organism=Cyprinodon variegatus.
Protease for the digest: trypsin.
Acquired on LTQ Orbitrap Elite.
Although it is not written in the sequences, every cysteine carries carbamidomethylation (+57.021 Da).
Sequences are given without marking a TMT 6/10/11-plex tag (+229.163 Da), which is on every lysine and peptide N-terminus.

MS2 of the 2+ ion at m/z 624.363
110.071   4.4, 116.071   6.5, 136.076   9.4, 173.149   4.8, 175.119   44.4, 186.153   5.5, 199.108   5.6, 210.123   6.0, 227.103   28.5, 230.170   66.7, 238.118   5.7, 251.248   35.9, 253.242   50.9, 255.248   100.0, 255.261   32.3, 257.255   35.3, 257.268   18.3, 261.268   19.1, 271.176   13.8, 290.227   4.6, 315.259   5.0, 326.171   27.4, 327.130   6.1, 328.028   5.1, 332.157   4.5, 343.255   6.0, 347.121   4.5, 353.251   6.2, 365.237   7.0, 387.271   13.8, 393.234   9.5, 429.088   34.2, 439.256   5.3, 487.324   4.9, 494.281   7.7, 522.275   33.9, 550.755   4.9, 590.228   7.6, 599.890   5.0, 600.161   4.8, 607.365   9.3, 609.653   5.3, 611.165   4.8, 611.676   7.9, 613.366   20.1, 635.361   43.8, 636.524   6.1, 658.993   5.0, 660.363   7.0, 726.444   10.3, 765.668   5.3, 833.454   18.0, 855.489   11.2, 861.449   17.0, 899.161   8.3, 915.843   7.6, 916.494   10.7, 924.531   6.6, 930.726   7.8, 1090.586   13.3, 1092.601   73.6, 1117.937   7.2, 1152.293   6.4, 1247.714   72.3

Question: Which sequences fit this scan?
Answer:
1. YELPEVIR (99%)

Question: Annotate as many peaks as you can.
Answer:
136.076 → imm. Y
175.119 → y_1
230.170 → whole tag
271.176 → y_2-NH3
326.171 → internal PEV
365.237 → a_1
387.271 → y_3
393.234 → b_1
439.256 → internal LPEV
494.281 → a_2
522.275 → b_2
607.365 → a_3
613.366 → y_5
635.361 → b_3
726.444 → y_6
833.454 → a_5
855.489 → y_7
861.449 → b_5
1247.714 → precursor

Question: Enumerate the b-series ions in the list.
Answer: b1, b2, b3 and b5.

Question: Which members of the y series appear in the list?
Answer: y1, y3, y5, y6 and y7.